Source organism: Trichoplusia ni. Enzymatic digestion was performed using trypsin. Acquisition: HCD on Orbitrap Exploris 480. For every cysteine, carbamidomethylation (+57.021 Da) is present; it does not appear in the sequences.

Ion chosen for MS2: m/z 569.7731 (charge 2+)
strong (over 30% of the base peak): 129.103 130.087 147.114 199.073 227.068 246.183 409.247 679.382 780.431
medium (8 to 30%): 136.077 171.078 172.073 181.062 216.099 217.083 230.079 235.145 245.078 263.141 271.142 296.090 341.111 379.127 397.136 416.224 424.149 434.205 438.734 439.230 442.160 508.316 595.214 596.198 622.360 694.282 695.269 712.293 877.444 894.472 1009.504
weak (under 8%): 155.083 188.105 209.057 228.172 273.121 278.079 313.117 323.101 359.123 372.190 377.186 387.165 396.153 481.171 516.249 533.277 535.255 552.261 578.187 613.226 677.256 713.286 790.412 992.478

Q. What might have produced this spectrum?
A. EDNTGNVYVK
Confidence in the match: 0.99
Next best: none found

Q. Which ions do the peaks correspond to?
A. 147.114 [y1] | 679.382 [y6] | 409.247 [y3] | 246.183 [y2] | 227.068 [b2-H2O] | 130.087 [y1-NH3] | 780.431 [y7] | 129.103 [y1-H2O] | 894.472 [y8] | 271.142 [int. GNV] | 341.111 [b3-H2O] | 245.078 [b2] | 217.083 [a2] | 508.316 [y4] | 622.360 [y5] | 136.077 [Imm-Y] | 442.160 [b4-H2O] | 434.205 [int. GNVY] | 712.293 [b7-H2O] | 235.145 [int. VY-CO] | 263.141 [int. VY] | 439.230 [y8-NH3 2+] | 216.099 [int. NT] | 172.073 [int. GN] | 230.079 [int. DN] | 1009.504 [y9] | 877.444 [y8-NH3] | 438.734 [y8-H2O 2+] | 228.172 [y2-H2O] | 273.121 [int. NTG] | 188.105 [int. NT-CO] | 372.190 [int. TGNV] | 359.123 [b3] | 387.165 [int. NTGN] | 992.478 [y9-NH3] | 613.226 [b6-H2O] | 377.186 [int. NVY]

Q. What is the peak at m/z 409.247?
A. Identity of m/z 409.247: y3 - the last 3 residues (YVK), charge 1+.